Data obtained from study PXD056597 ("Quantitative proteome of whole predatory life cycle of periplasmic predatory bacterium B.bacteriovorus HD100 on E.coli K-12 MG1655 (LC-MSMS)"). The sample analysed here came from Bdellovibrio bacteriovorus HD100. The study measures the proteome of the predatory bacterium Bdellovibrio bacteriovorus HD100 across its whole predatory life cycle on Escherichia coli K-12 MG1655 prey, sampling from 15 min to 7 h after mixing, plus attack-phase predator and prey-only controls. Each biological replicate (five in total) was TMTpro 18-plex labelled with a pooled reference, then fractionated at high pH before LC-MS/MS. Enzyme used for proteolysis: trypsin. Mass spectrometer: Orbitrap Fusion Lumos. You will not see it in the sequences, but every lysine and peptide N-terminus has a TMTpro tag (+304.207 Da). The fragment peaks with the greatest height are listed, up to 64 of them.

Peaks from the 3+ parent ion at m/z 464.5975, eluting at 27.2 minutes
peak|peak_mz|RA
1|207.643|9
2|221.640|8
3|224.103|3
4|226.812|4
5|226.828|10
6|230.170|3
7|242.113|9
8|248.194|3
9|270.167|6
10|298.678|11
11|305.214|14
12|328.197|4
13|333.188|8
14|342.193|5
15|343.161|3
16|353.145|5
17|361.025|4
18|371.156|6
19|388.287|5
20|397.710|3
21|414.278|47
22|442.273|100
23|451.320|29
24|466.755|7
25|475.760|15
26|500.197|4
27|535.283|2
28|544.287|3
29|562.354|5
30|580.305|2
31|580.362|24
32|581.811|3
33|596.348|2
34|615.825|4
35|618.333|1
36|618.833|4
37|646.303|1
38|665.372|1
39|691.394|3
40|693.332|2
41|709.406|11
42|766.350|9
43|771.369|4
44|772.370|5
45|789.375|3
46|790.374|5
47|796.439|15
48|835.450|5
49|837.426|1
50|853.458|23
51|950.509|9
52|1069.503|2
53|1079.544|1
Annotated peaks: 442.273 b1, 414.278 a1, 451.320 y1, 580.362 y2, 853.458 y5, 475.760 y6²⁺, 796.439 y4, 305.214 whole tag, 709.406 y3, 298.678 b3²⁺, 950.509 y6, 242.113 int. PGS, 333.188 b4-H2O²⁺, 221.640 b1²⁺, 466.755 y6-H2O²⁺, 371.156 int. PGSE, 270.167 b2²⁺, 835.450 y5-H2O, 562.354 y2-H2O, 342.193 b4²⁺, 500.197 int. PGSEE, 397.710 b5-H2O²⁺, 691.394 y3-H2O, 224.103 int. PGS-H2O, 596.348 b3, 665.372 b4-H2O
Top candidate: HPGSEEK
Confidence: firm, 99%
Modified residues: only the fixed ones
Intensity explained: 79%
Protein match: Polyphosphate kinase (ppk, Q6MP55)
Position in protein: 192-198
Protein's organism: Bdellovibrio bacteriovorus
Measured neutral mass: 1390.771 Da